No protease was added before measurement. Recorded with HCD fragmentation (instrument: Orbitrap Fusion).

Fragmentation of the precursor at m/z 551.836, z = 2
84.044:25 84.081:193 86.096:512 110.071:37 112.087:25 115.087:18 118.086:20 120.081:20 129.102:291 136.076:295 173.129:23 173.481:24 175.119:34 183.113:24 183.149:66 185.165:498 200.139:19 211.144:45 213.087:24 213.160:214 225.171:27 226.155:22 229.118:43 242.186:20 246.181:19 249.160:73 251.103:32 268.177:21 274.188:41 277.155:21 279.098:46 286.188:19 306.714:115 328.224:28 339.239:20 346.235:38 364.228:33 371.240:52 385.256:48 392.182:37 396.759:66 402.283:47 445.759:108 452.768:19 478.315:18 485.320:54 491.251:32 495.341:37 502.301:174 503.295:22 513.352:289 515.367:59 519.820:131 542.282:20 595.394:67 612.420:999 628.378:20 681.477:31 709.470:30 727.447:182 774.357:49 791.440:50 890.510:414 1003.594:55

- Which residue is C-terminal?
  Valine (V)

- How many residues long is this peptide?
  The peptide has 9 residues.

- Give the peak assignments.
  y1 +V = 118.086, y2 +R = 274.188, y3 +K = 402.283, y4 +L = 515.367, y5 +P = 612.420, y5(2+) = 306.714, y6 +D = 727.447, y6(2+) = 364.228, y7 +Y = 890.510, y7(2+) = 445.759, y8 +L = 1003.594, y8(2+) = 502.301, b2 +VL = 213.160, b4 +YD = 491.251, y3-NH3 = 385.256, y5-NH3 = 595.394, a2 = 185.165, int(PL-CO) = 183.149, int(PL) = 211.144, int(DP) = 213.087, int(LK) = 242.186, int(LY-CO) = 249.160, int(YD-CO) = 251.103, int(LY) = 277.155, int(YD) = 279.098, int(PLK) = 339.239, int(LYD) = 392.182, int(PLKR) = 495.341, imm K-NH3 = 84.081, imm L/I = 86.096, imm R-NH3 = 112.087, imm Y = 136.076

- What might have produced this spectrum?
  VLYDPLKRV
Conf.: 99%
Close rivals: none found

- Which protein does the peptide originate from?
  Elongator complex protein 2 (ELP2, Q6IA86), residues 41 to 49.

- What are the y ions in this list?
  y1, y2, y3, y4, y5, y6, y7 and y8.

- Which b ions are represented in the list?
  b2 and b4.

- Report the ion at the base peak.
  m/z 612.420 is y5: the last 5 residues (PLKRV), charge 1+.